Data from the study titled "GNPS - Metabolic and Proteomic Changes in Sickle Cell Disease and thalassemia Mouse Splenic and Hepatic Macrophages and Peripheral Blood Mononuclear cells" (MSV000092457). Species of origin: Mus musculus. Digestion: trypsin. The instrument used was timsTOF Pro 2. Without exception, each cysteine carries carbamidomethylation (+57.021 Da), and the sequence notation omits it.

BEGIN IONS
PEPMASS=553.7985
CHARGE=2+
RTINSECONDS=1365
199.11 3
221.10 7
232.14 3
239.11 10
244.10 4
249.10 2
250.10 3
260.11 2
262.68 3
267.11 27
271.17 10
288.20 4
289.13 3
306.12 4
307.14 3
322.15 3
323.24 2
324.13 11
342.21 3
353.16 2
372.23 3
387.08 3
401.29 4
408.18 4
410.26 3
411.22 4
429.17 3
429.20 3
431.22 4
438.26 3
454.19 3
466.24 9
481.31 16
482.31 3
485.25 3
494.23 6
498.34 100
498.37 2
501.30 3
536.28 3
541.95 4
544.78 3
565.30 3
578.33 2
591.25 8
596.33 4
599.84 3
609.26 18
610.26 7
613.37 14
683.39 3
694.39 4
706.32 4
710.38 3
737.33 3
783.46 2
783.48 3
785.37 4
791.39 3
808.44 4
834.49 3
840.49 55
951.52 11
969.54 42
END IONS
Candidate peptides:
1) HEGGIDPILR 99%
Modifications: none | Calculated mass: 1105.5880 Da | Error: -5.0 ppm | Bond coverage: 7 of 9 | Protein: Eosinophil peroxidase (Epx, P49290) | Taxon: Mus musculus | Cleavage: one end was not made by the enzyme | Order not fixed by the main ion series: G4-I5, L9-R10
Fragment annotation: 239.11 = a(2), 249.10 = b(2)-H2O, 267.11 = b(2), 271.17 = y(2)-NH3, 288.20 = y(2), 306.12 = b(3)-H2O, 324.13 = b(3), 401.29 = y(3), 466.24 = a(5), 481.31 = y(4)-NH3, 494.23 = b(5), 498.34 = y(4), 591.25 = b(6)-H2O, 596.33 = y(5)-NH3, 609.26 = b(6), 613.37 = y(5), 706.32 = b(7), 783.48 = y(7), 840.49 = y(8), 951.52 = y(9)-H2O, 969.54 = y(9)